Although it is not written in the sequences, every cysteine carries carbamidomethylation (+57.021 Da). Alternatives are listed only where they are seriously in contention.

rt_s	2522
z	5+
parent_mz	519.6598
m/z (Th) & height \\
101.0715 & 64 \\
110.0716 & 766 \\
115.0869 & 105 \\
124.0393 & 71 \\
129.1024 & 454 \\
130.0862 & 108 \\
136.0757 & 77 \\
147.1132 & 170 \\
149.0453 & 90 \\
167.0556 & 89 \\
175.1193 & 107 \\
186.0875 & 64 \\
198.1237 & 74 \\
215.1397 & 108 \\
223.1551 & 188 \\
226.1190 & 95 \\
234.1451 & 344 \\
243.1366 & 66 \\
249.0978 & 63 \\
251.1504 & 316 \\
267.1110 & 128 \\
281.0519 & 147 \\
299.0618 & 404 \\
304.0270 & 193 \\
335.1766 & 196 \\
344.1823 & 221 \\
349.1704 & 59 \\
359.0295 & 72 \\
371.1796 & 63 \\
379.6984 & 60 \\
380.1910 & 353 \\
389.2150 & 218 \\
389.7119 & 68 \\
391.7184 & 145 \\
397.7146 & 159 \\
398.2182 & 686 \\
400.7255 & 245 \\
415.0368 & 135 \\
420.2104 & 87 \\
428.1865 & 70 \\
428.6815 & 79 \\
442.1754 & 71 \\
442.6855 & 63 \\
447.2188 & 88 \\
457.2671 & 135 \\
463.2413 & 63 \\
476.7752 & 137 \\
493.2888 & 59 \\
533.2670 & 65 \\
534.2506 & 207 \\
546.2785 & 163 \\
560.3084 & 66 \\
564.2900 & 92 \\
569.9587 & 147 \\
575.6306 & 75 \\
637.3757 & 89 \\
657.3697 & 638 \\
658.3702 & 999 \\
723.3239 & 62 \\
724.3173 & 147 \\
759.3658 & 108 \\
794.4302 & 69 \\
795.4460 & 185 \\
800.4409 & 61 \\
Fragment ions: 101.07 -> immonium Q; 110.07 -> immonium H; 129.10 -> y1-18; 130.09 -> y1-17; 147.11 -> y1; 223.16 -> a2; 234.15 -> y2; 251.15 -> b2; 335.18 -> b6-18^2; 344.18 -> b6^2; 349.17 -> y3; 371.18 -> y7-18^2; 391.72 -> b7-18^2; 400.73 -> b7^2; 420.21 -> y4; 457.27 -> b8^2; 534.25 -> y5; 546.28 -> b15^3; 569.96 -> b16^3; 759.37 -> y7; 800.44 -> b7
ID: HLPTHTLIAQDSAHNAQPQNAN[Deamidated]SK (confidence 95%)
PTMs: deamidation on N22
Precursor error: -0.3 ppm
Share of listed intensity explained: 39%
Species: Helicobacter cinaedi
Neutral mass: 2593.263 Da
Order taken from the database: H1-L2, P3-T6, A9-N15, P18-Q19

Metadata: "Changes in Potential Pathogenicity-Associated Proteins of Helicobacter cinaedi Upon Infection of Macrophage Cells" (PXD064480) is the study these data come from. The sample was obtained from Helicobacter cinaedi CCUG 18818 = ATCC BAA-847. Sample conditions: strain: ATCC BAA-847. The enzyme used for digestion was trypsin. MS used: Q Exactive HF.